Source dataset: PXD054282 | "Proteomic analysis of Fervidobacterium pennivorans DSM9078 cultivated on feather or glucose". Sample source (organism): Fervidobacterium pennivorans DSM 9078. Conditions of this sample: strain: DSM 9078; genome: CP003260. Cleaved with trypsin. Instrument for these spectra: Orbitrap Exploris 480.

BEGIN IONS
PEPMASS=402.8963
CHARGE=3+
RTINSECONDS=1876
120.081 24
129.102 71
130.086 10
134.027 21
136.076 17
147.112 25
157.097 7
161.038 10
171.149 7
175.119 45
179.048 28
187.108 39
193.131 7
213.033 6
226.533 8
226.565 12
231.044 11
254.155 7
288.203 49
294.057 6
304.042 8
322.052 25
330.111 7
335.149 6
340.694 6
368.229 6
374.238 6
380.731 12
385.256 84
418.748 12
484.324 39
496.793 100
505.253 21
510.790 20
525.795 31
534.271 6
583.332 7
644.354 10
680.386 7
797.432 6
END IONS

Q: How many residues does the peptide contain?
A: 11 amino acid residues.

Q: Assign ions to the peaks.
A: 187.108: y2 +PA; 797.432: y7; 525.795: y9²⁺ +PR; 157.097: b2 +GV; 380.731: b7²⁺; 510.790: b9²⁺ +PY; 129.102: a2; 136.076: immonium Y

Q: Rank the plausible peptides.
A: GVPRPRPPYPA (secure, 99%)

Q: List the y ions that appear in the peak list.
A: y2, y7 and y9.